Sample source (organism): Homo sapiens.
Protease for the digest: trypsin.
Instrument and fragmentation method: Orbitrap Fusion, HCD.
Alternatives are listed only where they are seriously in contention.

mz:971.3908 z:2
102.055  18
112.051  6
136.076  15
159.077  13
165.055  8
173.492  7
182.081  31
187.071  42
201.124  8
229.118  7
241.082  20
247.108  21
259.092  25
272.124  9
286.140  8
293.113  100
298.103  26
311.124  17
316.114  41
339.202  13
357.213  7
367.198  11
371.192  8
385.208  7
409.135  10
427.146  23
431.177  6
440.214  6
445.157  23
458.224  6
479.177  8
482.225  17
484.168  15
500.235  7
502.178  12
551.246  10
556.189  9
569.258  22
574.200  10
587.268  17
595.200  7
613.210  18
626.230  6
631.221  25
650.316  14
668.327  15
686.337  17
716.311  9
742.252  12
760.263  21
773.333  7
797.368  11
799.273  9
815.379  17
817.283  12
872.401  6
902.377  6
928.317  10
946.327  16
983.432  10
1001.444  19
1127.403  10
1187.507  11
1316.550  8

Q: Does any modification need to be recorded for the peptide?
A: Modifications to report: none.

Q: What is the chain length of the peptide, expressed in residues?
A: Length: 18 residues.

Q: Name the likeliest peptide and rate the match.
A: EVGVDSVEGEGEEEGEEY
Chance of being right: 0.99

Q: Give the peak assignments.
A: {"a1": 102.055, "immonium Y": 136.076, "int EG-CO": 159.077, "y1": 182.081, "int EG": 187.071, "a2": 201.124, "b2": 229.118, "int EE-H2O": 241.082, "int EE": 259.092, "int GVD": 272.124, "b3": 286.140, "y2-H2O": 293.113, "int EGE-H2O": 298.103, "y2": 311.124, "int EGE": 316.114, "a4": 357.213, "b4-H2O": 367.198, "int VGVD": 371.192, "b4": 385.208, "int DSVE": 431.177, "int EGEE": 445.157, "y4-H2O": 479.177, "b5-H2O": 482.225, "b5": 500.235, "b6-H2O": 569.258, "b6": 587.268, "y5": 626.230, "b7-H2O": 668.327, "b7": 686.337, "b8-H2O": 797.368, "b8": 815.379, "b9": 872.401, "b10-H2O": 983.432, "b10": 1001.444, "y10": 1127.403, "b12": 1187.507, "b13": 1316.550}